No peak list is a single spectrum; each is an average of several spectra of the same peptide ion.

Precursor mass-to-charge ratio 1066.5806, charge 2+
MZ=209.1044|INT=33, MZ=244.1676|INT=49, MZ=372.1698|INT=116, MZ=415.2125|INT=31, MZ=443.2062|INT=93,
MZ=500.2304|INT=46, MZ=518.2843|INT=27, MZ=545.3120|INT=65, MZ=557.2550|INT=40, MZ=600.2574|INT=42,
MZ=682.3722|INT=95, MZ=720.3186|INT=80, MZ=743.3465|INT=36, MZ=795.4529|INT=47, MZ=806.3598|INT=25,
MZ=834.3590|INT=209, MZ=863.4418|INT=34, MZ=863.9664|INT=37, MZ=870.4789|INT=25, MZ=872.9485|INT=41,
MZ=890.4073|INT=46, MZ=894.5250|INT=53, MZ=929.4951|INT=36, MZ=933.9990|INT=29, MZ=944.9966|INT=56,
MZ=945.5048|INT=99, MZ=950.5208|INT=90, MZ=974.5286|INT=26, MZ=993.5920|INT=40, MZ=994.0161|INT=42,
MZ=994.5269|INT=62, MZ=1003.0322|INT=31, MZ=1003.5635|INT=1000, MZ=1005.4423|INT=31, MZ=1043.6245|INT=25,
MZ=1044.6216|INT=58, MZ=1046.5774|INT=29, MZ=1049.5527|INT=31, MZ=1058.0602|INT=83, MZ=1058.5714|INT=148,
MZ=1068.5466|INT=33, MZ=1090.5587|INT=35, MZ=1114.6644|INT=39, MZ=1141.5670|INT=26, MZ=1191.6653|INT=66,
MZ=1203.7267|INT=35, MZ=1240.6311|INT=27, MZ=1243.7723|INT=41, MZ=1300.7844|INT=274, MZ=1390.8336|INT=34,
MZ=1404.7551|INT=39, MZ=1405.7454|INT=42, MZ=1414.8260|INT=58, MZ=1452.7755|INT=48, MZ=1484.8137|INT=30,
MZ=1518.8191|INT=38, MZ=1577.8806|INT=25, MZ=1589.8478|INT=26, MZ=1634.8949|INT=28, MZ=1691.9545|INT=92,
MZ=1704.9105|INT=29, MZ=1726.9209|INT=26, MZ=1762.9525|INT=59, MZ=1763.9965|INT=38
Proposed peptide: YLAEEHFKAPVVVKNYPK
Confidence: good
Modifications: none
Molecular formula: C102H154N24O26
Calculated monoisotopic mass: 2131.1466 Da
Explained intensity: 14%
Cleavages seen: 6 of 17
Protein: Asparagine--tRNA ligase (asnS, P0A8M0)
Location: 344-361
Stretches of unproven order: Y1-H6, P10-N15, P17-K18
Matched peaks: 244.1676 y_2, 743.3465 b_6, 863.4418 b_15^2, 890.4073 b_7, 944.9966 b_16^2, 945.5048 b_16^2 isotope, 1043.6245 y_9, 1058.0602 p-NH3^2, 1058.5714 p-NH3^2 isotope, 1114.6644 y_10

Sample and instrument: Sampled organism(s): Escherichia coli. Fragmentation technique: HCD.